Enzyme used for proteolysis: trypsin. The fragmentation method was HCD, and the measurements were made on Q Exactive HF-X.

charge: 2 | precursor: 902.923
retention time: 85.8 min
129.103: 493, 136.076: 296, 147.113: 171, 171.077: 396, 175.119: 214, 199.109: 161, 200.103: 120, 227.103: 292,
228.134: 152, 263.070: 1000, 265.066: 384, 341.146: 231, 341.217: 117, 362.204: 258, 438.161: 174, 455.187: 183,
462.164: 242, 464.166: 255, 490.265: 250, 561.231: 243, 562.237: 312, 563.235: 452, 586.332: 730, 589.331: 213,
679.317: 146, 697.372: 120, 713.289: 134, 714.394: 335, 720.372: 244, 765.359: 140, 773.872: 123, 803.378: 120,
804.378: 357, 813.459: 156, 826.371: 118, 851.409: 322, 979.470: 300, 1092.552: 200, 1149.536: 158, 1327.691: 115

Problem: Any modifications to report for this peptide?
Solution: Yes, it is modified: cyclisation to pyroglutamate on the N-terminus.

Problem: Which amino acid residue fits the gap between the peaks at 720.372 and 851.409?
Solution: The gap amounts to 131.037; the matching residue is methionine (M) at residue mass 131.040.

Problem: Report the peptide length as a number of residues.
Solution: It contains 16 residues.

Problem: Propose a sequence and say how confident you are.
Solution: [Gln->pyro-Glu]-QFPENNLQMMVQSGAK
Confidence: confident, 99%

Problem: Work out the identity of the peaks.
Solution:
y1-H2O	129.103
y1	147.113
internal PEN	341.146
y4	362.204
internal PENN	455.187
y5	490.265
y6	589.331
b6	713.289
y7	720.372
y14-NH3++	765.359
y14++	773.872
b7	826.371
y8	851.409
y9	979.470
y10	1092.552

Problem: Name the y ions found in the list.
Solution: y1, y4, y5, y6, y7, y8, y9, y10 and y14.

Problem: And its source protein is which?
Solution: DNA-directed RNA polymerase I subunit RPA1 (Polr1a, O35134), residues 895 to 910.

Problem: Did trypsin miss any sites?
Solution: Zero missed sites.